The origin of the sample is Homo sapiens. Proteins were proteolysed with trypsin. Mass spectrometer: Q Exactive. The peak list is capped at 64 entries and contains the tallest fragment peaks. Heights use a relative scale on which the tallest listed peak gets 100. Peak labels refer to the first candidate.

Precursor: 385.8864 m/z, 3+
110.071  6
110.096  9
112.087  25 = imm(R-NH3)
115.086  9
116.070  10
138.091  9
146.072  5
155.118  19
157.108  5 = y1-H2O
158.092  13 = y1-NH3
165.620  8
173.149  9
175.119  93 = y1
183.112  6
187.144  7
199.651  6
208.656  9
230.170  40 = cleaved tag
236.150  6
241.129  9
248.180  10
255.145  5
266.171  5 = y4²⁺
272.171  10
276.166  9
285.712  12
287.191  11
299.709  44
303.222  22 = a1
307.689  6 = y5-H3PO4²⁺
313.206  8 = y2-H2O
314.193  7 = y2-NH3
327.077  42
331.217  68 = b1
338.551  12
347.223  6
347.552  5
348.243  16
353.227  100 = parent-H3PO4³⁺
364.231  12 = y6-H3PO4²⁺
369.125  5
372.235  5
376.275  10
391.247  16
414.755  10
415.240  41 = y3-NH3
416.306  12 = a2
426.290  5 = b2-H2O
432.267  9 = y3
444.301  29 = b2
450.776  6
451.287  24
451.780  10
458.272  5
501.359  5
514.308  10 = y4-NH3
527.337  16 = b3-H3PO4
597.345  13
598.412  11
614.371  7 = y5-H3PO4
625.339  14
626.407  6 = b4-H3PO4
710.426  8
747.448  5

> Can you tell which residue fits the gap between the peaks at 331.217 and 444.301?
They sit 113.084 apart, and that matches leucine or isoleucine (L/I) (residue mass 113.084).

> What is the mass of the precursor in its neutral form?
It is 1154.637 Da, since (m/z − 1.00728) × 3 gives that value.

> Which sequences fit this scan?
[+229.1629]-TIT[+79.9663]VTRR, 98%

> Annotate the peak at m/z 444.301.
The ion b2 accounts for m/z 444.301: the first 2 residues (TI), charge 1+.